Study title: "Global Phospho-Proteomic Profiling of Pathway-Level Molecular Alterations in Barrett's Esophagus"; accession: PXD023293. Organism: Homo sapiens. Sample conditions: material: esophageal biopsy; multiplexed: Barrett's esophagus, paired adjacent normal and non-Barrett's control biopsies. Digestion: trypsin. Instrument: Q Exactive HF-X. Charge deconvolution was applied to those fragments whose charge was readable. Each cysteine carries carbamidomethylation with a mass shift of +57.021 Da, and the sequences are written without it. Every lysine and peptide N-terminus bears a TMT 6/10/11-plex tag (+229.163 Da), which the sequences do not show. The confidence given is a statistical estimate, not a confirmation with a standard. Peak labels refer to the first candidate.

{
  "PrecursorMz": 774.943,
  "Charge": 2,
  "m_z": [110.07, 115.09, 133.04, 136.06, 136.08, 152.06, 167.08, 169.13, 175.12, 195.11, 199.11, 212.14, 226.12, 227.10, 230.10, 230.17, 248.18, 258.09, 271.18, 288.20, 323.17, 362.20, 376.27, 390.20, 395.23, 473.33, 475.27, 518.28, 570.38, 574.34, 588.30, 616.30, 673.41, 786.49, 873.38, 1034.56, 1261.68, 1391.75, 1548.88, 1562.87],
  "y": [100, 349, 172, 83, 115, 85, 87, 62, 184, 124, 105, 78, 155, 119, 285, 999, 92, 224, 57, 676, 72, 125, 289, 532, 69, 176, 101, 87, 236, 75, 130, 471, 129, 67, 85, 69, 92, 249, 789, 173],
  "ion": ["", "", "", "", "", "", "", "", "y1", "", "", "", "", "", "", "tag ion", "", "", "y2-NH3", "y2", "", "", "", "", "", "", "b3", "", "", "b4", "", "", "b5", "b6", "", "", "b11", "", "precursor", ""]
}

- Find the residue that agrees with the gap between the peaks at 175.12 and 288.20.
  Measured gap 113.08 versus residue mass 113.08: a match to leucine or isoleucine (L/I).

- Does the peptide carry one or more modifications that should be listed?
  No modifications to list.

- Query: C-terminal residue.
  R, arginine.

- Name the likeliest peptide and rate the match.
  TGSVVLTASTDLR
Probability: 99%

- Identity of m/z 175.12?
  The ion y1 accounts for m/z 175.12: the last residue (R), charge 1+.